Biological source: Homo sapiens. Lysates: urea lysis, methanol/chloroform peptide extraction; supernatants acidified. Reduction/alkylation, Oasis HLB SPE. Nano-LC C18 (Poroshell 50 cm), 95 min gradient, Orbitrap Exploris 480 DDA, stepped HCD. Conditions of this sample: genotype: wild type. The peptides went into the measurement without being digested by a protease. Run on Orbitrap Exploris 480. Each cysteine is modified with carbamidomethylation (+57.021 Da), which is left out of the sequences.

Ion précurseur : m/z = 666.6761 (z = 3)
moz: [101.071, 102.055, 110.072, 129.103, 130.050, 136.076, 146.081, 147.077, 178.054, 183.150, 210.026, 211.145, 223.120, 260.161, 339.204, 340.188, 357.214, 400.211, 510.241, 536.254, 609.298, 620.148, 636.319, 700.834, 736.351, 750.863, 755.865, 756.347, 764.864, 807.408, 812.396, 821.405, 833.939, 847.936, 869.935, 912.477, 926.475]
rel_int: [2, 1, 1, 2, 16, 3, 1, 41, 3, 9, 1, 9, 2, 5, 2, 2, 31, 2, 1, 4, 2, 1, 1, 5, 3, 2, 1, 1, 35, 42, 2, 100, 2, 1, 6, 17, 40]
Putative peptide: GWRPSSREDSLEAGLPLQ (99%)
Elemental formula: C86H136N26O29 | Precursor mass error: +4.9 ppm | Matched intensity: 80% | Protein: Chromogranin-A (CHGA, P10645) | Species: Homo sapiens
Annotation: 821.405 (b15^2); 147.077 (y1); 926.475 (b17^2); 764.864 (b14^2); 357.214 (y3); 130.050 (y1-17); 211.145 (internal LP); 183.150 (internal LP-28); 869.935 (b16^2); 700.834 (b12^2); 260.161 (y2); 536.254 (b9^2); 736.351 (b13^2); 101.071 (Imm-Q); 812.396 (b15-18^2); 400.211 (b3); 340.188 (y3-17); 339.204 (y3-18); 756.347 (b14-17^2); 636.319 (b11^2); 755.865 (b14-18^2); 102.055 (Imm-E)